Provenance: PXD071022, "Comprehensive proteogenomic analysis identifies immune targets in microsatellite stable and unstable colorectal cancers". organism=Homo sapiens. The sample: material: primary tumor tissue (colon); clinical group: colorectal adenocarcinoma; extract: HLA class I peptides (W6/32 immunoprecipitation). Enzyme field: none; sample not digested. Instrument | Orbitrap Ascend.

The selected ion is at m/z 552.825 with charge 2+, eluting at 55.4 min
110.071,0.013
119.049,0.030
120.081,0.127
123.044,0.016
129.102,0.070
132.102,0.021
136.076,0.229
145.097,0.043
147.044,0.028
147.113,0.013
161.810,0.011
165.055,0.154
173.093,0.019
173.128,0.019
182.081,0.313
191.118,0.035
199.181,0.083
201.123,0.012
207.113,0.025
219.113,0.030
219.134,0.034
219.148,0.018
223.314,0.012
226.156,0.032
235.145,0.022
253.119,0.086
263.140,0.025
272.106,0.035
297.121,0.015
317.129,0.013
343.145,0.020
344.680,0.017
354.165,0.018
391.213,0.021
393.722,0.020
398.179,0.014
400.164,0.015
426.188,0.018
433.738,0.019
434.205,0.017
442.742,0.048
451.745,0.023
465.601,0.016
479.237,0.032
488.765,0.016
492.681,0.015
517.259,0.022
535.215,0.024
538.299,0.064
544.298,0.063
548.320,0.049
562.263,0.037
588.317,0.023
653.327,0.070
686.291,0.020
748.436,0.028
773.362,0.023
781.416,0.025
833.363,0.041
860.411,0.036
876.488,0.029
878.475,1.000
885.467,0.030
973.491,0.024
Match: LIPKDYRSL
Estimated confidence: 99%
Mods: none
Elemental formula: C51H85N13O14
Calculated mass: 1103.6339 Da
Share of listed intensity explained: 45%
Protein match: Vacuolar protein sorting-associated protein 33B (VPS33B, Q9H267)
Location: 410-418
Species: Homo sapiens
Order not fixed by the main ion series: Y6-R7
Assigned peaks: 878.475 y7+; 136.076 imm Y; 199.181 a2+; 653.327 y5+; 538.299 y4+; 219.134 y2+; 226.156 int(PK); 781.416 y6+; 132.102 y1+; 391.213 y6++; 201.123 y2-H2O+